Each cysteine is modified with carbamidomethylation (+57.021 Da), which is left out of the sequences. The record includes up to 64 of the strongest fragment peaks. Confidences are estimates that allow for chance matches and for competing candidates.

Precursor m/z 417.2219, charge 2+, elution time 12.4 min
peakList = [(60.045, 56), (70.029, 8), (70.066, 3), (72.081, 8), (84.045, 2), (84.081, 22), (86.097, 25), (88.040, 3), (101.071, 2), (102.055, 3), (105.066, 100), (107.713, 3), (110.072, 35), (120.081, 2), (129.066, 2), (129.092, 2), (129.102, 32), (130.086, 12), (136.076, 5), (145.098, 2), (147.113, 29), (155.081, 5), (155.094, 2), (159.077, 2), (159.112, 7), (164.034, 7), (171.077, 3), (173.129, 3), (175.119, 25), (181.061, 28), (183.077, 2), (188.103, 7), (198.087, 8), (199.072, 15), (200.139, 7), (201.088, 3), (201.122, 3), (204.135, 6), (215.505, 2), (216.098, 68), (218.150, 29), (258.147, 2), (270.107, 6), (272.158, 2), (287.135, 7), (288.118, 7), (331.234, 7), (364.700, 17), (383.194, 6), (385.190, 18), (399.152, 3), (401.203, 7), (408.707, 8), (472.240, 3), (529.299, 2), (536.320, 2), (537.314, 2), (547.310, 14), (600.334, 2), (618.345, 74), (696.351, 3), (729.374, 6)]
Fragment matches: 60.05 a1 | 84.05 immonium E-H2O | 84.08 immonium K-NH3 | 86.10 immonium L/I | 101.07 immonium Q | 102.06 immonium E | 129.10 y1-H2O | 130.09 y1-NH3 | 147.11 y1 | 183.08 AE-H2O internal | 188.10 a2 | 198.09 b2-H2O | 199.07 b2-NH3 | 200.14 y2-H2O | 201.09 AE internal | 201.12 y2-NH3 | 216.10 b2 | 218.15 y2 | 270.11 b3-NH3 | 272.16 SLA internal | 287.14 b3 | 288.12 AES internal | 331.23 y3 | 364.70 y7-H2O++ | 399.15 b4-NH3 | 401.20 AESL internal | 408.71 p-NH3++ | 529.30 y5-H2O | 547.31 y5 | 600.33 y6-H2O | 618.35 y6 | 729.37 y7-NH3
Proposed peptides:
1. SQAESLAK (0.99)
PTMs: none | Formula: C34H60N10O14 | Precursor mass error: +0.2 ppm | Share of listed intensity explained: 62% | Bond coverage: 5 of 7 | Protein match: Endoplasmic reticulum transmembrane protein (100116814, K7J2I9) | Precursor neutral mass: 832.429 Da | Stretches of unproven order: S1-Q2, E4-S5

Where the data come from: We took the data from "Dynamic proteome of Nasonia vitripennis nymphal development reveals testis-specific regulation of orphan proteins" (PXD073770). Species sampled: Nasonia vitripennis. Proteins were proteolysed with trypsin. Instrument | Q Exactive HF.